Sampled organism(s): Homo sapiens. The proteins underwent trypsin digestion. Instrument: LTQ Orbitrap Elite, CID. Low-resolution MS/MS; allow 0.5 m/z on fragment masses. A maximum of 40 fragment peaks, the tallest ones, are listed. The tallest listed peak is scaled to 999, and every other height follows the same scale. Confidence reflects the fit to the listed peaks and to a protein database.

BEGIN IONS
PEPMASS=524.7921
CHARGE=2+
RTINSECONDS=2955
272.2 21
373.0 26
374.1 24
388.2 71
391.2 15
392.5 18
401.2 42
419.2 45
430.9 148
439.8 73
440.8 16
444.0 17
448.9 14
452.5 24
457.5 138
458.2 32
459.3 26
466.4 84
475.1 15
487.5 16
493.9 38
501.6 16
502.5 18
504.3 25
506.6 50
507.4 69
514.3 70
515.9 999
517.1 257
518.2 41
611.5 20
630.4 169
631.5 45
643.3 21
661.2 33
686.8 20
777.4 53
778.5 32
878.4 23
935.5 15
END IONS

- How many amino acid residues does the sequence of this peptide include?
  Number of residues: 9.

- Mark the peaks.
  * 388.2 = y3 +NRV
* 630.4 = y5 +LE
* 777.4 = y6 +F
* 878.4 = y7 +T
* 439.8 = y7(2+)
* 272.2 = b3 +LGT
* 419.2 = b4 +F
* 661.2 = b6 +LE
* 466.4 = b8(2+) +NR
* 430.9 = y7-H2O(2+)
* 401.2 = b4-H2O
* 514.3 = b5-H2O
* 643.3 = b6-H2O
* 457.5 = b8-H2O(2+)
* 504.3 = a5
* 515.9 = precursor-H2O(2+)
* 631.5 = y5 iso1
* 778.5 = y6 iso1

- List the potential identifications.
  LGTFLENRV, 99%

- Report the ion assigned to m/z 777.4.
  It is y6 at m/z 777.4: the last 6 residues (FLENRV), charge 1+.